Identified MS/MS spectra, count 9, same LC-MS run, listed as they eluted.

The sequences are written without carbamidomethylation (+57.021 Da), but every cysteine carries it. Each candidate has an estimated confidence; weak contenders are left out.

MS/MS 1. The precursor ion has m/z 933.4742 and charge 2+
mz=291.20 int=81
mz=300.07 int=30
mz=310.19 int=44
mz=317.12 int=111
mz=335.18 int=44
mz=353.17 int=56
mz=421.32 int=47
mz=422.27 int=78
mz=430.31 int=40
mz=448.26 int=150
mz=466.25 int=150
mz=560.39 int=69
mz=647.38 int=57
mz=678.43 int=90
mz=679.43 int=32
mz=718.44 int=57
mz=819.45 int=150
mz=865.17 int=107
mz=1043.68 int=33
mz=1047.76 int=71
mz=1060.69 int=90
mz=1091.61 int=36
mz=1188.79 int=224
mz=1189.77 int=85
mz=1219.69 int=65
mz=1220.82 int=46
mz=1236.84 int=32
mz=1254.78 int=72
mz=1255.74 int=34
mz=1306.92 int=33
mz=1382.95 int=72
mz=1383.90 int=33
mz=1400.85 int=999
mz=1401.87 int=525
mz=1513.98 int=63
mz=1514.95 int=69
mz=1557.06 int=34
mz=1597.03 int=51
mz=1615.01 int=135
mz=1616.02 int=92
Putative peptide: HNTIPDKQITASSYYK - 99%
PTMs: none; Molecular formula: C83H128N22O27; Calculated mass: 1864.9319 Da; Precursor error: +1.0 ppm; Backbone bonds with an ion: 11 of 15; Precursor neutral mass: 1864.934 Da
Fragment matches: {"y12": 1400.85, "y12 iso1": 1401.87, "y10": 1188.79, "b4": 466.25, "y7": 819.45, "b4-H2O": 448.26, "y14": 1615.01, "y15^2+": 865.17, "y14 iso1": 1616.02, "b6": 678.43, "y9": 1060.69, "y10 iso1": 1189.77, "y12-H2O": 1382.95, "b9": 1047.76, "y4": 560.39, "y13 iso1": 1514.95, "b11": 1219.69, "y13": 1513.98, "y5": 647.38, "y6": 718.44, "b3": 353.17, "y14-H2O": 1597.03, "b11 iso1": 1220.82, "b3-H2O": 335.18, "y2": 310.19, "b14": 1557.06, "b12": 1306.92, "y9-NH3": 1043.68, "b6 iso1": 679.43}

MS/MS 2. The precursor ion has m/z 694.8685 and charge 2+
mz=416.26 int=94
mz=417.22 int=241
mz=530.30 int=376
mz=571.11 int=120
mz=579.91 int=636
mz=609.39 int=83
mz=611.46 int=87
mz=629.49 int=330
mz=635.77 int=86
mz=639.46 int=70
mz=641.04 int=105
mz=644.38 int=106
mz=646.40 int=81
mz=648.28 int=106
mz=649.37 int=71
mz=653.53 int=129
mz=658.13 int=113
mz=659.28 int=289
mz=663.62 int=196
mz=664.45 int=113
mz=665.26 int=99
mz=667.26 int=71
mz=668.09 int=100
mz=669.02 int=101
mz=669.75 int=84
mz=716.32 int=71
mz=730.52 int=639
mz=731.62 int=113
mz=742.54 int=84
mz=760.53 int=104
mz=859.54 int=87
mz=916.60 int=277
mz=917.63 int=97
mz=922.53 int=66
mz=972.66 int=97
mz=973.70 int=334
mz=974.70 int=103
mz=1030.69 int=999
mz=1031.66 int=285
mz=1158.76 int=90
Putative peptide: TEKGGWTVIQNR - 99%
PTMs: none; Molecular formula: C60H97N19O19; Calculated mass: 1387.7208 Da; Precursor error: +1.2 ppm; Backbone bonds with an ion: 9 of 11; Precursor neutral mass: 1387.722 Da
Fragment matches: {"y9": 1030.69, "y6": 730.52, "y10^2+": 579.91, "y4": 530.30, "y8": 973.70, "y5": 629.49, "b6": 659.28, "y9 iso1": 1031.66, "y7": 916.60, "y3": 417.22, "y6 iso1": 731.62, "y11^2+": 644.38, "b7": 760.53, "y8 iso1": 974.70, "y7 iso1": 917.63, "b9": 972.66, "b4": 416.26, "y10": 1158.76, "y5-H2O": 611.46, "b8": 859.54, "b7-H2O": 742.54}

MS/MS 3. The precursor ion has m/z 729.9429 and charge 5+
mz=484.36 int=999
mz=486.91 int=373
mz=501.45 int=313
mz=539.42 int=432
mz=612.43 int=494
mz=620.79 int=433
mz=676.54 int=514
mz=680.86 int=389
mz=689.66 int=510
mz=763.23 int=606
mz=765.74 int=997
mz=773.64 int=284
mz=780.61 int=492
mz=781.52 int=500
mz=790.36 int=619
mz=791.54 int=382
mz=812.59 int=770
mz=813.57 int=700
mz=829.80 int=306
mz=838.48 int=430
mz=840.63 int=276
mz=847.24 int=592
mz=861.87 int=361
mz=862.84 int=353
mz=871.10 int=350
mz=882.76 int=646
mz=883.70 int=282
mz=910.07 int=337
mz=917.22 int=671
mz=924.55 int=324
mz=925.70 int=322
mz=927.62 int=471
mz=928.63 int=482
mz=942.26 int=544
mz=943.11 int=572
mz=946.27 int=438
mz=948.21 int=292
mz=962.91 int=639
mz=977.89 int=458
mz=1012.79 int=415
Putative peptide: LRVDKNSWQEGDTYACVVM(ox)HEALHNHYTQK - 98%
PTMs: oxidation on M19; Molecular formula: C157H237N47O50S2; Calculated mass: 3644.6889 Da; Precursor error: -3.0 ppm; Backbone bonds with an ion: 9 of 29; Precursor neutral mass: 3644.678 Da
Fragment matches: {"b4": 484.36, "b15^2+": 882.76, "y6": 790.36, "b14^2+": 847.24, "y15^2+": 942.26, "y5": 676.54, "b5": 612.43, "y7": 927.62, "y16^2+": 977.89, "y4": 539.42, "y6 iso1": 791.54, "y21^3+": 840.63}

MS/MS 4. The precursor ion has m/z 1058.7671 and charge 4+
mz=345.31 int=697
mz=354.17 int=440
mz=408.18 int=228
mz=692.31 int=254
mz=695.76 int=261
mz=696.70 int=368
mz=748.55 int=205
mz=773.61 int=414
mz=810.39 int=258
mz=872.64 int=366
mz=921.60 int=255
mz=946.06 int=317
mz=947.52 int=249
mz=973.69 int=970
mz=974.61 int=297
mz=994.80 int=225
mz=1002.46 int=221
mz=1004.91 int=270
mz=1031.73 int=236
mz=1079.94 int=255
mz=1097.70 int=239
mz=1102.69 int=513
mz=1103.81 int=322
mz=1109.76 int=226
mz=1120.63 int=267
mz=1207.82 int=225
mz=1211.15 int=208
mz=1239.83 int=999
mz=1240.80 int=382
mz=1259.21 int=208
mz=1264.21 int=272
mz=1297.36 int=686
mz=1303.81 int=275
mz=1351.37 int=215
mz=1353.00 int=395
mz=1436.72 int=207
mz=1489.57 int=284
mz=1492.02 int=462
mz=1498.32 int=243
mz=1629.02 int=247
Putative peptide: (pyro)-QNQVKDNENVVNEYSSHLEKHQLYIHETVNSNIPTK - 90%
PTMs: cyclisation to pyroglutamate on the N-terminus; Molecular formula: C183H283N53O63; Calculated mass: 4231.0570 Da; Precursor error: -4.2 ppm; Backbone bonds with an ion: 14 of 35; Precursor neutral mass: 4231.039 Da
Fragment matches: {"y11": 1239.83, "y9": 973.69, "y3": 345.31, "y10": 1102.69, "b3": 354.17, "y7": 773.61, "y12": 1353.00, "y11 iso1": 1240.80, "b6": 696.70, "y8": 872.64, "y10 iso1": 1103.81, "y9 iso1": 974.61, "b7": 810.39, "b8-H2O": 921.60, "y16^2+": 947.52, "y14": 1629.02, "y25^3+": 994.80, "b32^3+": 1259.21}

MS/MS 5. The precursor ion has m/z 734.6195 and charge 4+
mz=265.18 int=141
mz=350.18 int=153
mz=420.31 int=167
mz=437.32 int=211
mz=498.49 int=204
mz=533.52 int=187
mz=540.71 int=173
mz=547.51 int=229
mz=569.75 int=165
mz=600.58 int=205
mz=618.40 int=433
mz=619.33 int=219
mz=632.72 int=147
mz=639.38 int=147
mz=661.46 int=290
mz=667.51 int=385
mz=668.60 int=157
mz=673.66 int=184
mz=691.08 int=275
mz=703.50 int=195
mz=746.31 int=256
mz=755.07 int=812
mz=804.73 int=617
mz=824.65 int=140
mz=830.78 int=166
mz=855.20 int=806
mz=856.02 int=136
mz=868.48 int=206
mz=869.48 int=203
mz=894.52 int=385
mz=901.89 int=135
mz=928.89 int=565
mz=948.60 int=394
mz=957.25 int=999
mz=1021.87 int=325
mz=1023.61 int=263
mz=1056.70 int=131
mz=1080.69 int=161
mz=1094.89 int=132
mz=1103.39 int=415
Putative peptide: GDKVM(ox)AIYEGFTVQNEANKYQLSVSK - 99%
PTMs: oxidation on M5; Molecular formula: C129H203N33O43S; Calculated mass: 2934.4433 Da; Precursor error: +1.9 ppm; Backbone bonds with an ion: 14 of 25; Precursor neutral mass: 2934.449 Da
Fragment matches: {"y17^2+": 957.25, "y13^2+": 755.07, "y15^2+": 855.20, "y14^2+": 804.73, "y16^2+": 928.89, "b6": 618.40, "y19^2+": 1103.39, "b8": 894.52, "y18^2+": 1021.87, "y6": 661.46, "y12^2+": 691.08, "b9": 1023.61, "b6 iso1": 619.33, "a7": 703.50, "y5": 533.52, "y4": 420.31, "b10": 1080.69, "y7": 824.65, "b24^3+": 901.89, "b19^2+": 1056.70}

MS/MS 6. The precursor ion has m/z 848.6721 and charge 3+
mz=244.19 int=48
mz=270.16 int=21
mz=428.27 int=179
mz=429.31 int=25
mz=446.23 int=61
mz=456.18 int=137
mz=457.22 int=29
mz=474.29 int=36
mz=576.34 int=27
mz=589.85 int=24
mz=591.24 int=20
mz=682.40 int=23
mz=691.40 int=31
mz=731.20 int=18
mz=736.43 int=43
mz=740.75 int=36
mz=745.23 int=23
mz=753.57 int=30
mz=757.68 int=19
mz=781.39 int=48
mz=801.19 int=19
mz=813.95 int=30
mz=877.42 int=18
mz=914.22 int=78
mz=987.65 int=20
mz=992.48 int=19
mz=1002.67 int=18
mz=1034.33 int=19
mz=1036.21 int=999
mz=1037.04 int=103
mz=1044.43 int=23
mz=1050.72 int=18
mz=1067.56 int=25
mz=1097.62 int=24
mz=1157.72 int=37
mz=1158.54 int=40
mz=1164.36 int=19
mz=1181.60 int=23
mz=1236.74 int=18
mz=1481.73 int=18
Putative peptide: ETGWPFCADEDWGEKCPSGCR - 90%
PTMs: only the fixed ones; Molecular formula: C107H150N30O37S3; Calculated mass: 2542.9940 Da; Precursor error: +0.2 ppm; Backbone bonds with an ion: 7 of 20; Precursor neutral mass: 2542.994 Da
Fragment matches: {"y17^2+": 1036.21, "b4-H2O": 456.18, "y15^2+": 914.22, "a4": 446.23, "y6": 736.43, "y19^2+": 1157.72, "y12^2+": 740.75, "b4": 474.29, "b4-H2O iso1": 457.22, "y5": 576.34, "b3-H2O": 270.16, "y10": 1236.74}

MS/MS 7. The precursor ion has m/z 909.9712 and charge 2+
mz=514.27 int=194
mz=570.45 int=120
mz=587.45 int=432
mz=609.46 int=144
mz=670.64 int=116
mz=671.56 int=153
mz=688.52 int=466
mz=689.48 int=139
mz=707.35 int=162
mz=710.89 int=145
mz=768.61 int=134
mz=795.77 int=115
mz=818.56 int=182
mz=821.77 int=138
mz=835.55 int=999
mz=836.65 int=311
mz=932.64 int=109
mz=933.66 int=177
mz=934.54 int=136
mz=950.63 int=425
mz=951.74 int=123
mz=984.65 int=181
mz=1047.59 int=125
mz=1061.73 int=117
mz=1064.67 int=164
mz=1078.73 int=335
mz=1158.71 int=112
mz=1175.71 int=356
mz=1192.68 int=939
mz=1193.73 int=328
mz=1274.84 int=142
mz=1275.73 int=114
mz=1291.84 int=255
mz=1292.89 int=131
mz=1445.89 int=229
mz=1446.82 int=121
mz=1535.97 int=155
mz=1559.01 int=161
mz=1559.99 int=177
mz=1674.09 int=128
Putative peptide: GLIDEVNQDFTGRINK - 99%
PTMs: none; Molecular formula: C78H127N23O27; Calculated mass: 1817.9272 Da; Precursor error: +0.4 ppm; Backbone bonds with an ion: 10 of 15; Precursor neutral mass: 1817.928 Da
Fragment matches: {"y7": 835.55, "y10": 1192.68, "y6": 688.52, "y5": 587.45, "y8": 950.63, "y10-NH3": 1175.71, "y9": 1078.73, "y10 iso1": 1193.73, "y7 iso1": 836.65, "y11": 1291.84, "b13": 1445.89, "y7-NH3": 818.56, "b9": 984.65, "b14 iso1": 1559.99, "y8-NH3": 933.66, "b14": 1559.01, "y13": 1535.97, "y6-NH3": 671.56, "b6-H2O": 609.46, "y11-NH3": 1274.84, "y6 iso1": 689.48, "y8-NH3 iso1": 934.54, "y13^2+": 768.61, "y11 iso1": 1292.89, "y8 iso1": 951.74, "b13 iso1": 1446.82, "y5-NH3": 570.45, "y9-NH3": 1061.73, "y6-H2O": 670.64, "y11-NH3 iso1": 1275.73, "y8-H2O": 932.64}

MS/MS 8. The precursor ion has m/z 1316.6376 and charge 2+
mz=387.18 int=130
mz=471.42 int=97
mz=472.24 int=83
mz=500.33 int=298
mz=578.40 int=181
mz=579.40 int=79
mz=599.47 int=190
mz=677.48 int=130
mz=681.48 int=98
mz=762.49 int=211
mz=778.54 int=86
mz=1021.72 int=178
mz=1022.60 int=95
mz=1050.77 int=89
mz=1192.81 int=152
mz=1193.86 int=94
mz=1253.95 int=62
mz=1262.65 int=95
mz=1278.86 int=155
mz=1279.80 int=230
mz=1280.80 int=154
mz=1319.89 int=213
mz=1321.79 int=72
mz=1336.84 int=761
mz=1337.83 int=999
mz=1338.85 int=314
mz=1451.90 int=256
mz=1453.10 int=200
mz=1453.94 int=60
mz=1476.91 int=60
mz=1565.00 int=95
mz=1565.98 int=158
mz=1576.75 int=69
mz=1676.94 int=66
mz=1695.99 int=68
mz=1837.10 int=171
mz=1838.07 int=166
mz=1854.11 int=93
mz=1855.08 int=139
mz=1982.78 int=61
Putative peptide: QQFLVYCEIDGSGNGWTVFQKR - 90%
PTMs: only the fixed ones; Molecular formula: C118H174N32O35S; Calculated mass: 2631.2540 Da; Precursor error: +2.5 ppm; Backbone bonds with an ion: 10 of 21; Precursor neutral mass: 2631.261 Da
Fragment matches: {"y12": 1336.84, "b4-NH3": 500.33, "y13": 1451.90, "y11": 1279.80, "y12-NH3": 1319.89, "b6-NH3": 762.49, "b5-NH3": 599.47, "y4": 578.40, "y8": 1021.72, "b10-H2O": 1278.86, "y11 iso1": 1280.80, "y10": 1192.81, "b16": 1855.08, "b3-NH3": 387.18, "y5": 677.48, "y8 iso1": 1022.60, "y14": 1565.00, "y10 iso1": 1193.86, "y16": 1854.11, "b8-H2O": 1050.77, "y6": 778.54, "y4 iso1": 579.40, "y15-NH3": 1676.94}

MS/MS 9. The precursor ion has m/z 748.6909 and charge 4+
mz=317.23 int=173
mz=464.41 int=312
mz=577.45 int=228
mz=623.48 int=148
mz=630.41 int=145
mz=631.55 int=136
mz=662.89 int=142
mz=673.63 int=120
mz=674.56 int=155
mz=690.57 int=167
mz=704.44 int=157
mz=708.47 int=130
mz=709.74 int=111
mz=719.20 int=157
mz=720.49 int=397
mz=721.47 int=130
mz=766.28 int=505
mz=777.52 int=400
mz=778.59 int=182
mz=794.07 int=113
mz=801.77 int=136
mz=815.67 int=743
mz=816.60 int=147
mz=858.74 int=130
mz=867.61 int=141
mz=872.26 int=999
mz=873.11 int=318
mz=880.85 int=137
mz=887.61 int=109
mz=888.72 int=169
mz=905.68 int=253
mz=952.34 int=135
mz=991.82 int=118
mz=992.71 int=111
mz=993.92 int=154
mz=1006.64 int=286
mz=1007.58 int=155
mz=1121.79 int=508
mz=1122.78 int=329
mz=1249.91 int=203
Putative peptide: TTVRFDRPFLIAIVLKDTQSIIFLGK - 99%
PTMs: none; Molecular formula: C141H231N35O36; Calculated mass: 2990.7321 Da; Precursor error: +0.8 ppm; Backbone bonds with an ion: 13 of 25; Precursor neutral mass: 2990.734 Da
Fragment matches: {"b15^2+": 872.26, "b14^2+": 815.67, "y10": 1121.79, "b13^2+": 766.28, "y7": 777.52, "b6": 720.49, "y10 iso1": 1122.78, "y4": 464.41, "y9": 1006.64, "y8": 905.68, "y5": 577.45, "y11": 1249.91, "y7 iso1": 778.59, "y3": 317.23, "y8-NH3": 888.72, "y6": 690.57, "y9 iso1": 1007.58, "b17^2+": 993.92, "b17^3+": 662.89, "b6 iso1": 721.47, "b12^2+": 709.74, "y8-H2O": 887.61}

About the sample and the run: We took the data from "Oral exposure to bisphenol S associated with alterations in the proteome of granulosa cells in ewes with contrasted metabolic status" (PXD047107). The analysed material came from Ovis aries. Experimental condition: strain: Ile-de-France; material: granulosa cells from preovulatory follicles; fraction: gel band 2. Cleaved with trypsin. Run on LTQ Orbitrap Velos. Low-resolution MS/MS; allow 0.5 m/z on fragment masses.